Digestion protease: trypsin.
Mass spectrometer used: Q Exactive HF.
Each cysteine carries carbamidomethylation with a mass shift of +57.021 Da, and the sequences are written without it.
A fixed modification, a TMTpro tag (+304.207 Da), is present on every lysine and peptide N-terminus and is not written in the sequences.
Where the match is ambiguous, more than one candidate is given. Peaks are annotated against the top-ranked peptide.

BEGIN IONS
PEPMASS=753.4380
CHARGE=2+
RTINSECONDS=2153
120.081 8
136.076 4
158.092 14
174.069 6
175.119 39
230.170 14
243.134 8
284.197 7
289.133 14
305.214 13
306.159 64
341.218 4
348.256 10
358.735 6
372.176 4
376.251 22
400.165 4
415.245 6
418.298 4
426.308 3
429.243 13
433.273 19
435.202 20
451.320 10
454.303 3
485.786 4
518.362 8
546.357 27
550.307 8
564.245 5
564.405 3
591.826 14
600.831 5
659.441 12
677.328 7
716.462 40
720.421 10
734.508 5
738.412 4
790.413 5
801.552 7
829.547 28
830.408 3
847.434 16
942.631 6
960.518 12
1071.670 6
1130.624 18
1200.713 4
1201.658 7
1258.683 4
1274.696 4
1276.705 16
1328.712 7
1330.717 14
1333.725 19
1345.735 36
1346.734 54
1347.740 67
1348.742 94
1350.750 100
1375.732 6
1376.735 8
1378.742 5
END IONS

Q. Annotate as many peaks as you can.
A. y2 306.159 | b5 716.462 | y1 175.119 | b6 829.547 | b3 546.357 | b1 376.251 | y3 435.202 | b2 433.273 | y10 1130.624 | y7 847.434 | y1-NH3 158.092 | y2-NH3 289.133 | whole tag 305.214 | y8 960.518 | b4 659.441 | a1 348.256 | a3 518.362 | internal-GLL 284.197 | y5 677.328 | a6 801.552 | b7 942.631 | b8 1071.670 | y4 564.245 | y6 790.413 | internal-LEE 372.176 | internal-GLLG 341.218 | b9 1200.713 | y7-NH3 830.408

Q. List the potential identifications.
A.
1. AGLLGLLEEMR (prob. 0.99)

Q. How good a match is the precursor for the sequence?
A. Expected m/z 753.4377; deviation +0.4 ppm.

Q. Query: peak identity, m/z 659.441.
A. Ion: b4. m/z: 659.441. Corresponds to the first 4 residues (AGLL), charge 1+.

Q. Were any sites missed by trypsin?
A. No missed cleavages.